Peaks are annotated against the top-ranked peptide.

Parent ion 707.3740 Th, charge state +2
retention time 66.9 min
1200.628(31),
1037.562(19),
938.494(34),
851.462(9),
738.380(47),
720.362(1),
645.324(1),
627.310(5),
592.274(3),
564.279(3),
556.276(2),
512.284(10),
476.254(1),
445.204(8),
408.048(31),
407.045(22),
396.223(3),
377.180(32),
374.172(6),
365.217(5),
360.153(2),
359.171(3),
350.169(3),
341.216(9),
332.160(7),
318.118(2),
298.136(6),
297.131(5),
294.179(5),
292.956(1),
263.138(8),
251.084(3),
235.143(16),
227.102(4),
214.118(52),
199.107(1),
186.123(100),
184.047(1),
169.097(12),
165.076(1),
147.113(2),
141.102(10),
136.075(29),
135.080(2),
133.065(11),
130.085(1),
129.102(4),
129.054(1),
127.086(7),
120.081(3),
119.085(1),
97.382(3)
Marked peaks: {"y1 +K": 147.113, "y2 +F": 294.179, "y3 +A": 365.217, "y4 +F": 512.284, "y6 +PE": 738.380, "y7 +L": 851.462, "y8 +S": 938.494, "y9 +V": 1037.562, "y10 +Y": 1200.628, "b2 +NV": 214.118, "b3 +Y": 377.180, "y1-H2O": 129.102, "y1-NH3": 130.085, "y6-H2O": 720.362, "b3-H2O": 359.171, "b3-NH3": 360.153, "a2": 186.123, "int. PE-CO": 199.107, "int. PE": 227.102, "int. VY-CO": 235.143, "int. VY": 263.138, "int. YVS-H2O": 332.160, "int. YVS": 350.169, "int. PEF": 374.172, "int. PEFA": 445.204, "int. PEFAF": 592.274, "imm. F": 120.081, "imm. Y": 136.075}
Hits:
1) NVYVSLPEFAFK (near certain, 99%)
Calculated mass: 1412.7340 Da
Error: -0.4 ppm
Explained intensity: 76%
Bond coverage: 9 of 11
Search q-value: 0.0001
Protein match: RNA-binding protein NAB6 (NAB6, Q03735)
Protein positions: 745-756
Measured neutral mass: 1412.733 Da

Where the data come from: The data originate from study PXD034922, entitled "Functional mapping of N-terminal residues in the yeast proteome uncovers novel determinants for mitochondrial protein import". The origin of the sample is Saccharomyces cerevisiae. Conditions of this sample: strain: BY4741; material: cells; genotype: ARD1-protein A tagged; treatment: bait Ard1p (NatA); extract: IgG affinity purification of translating ribosomes (sel-TRAP). The proteins had been digested by trypsin. For these measurements the instrument was Q Exactive and fragmentation was done by HCD.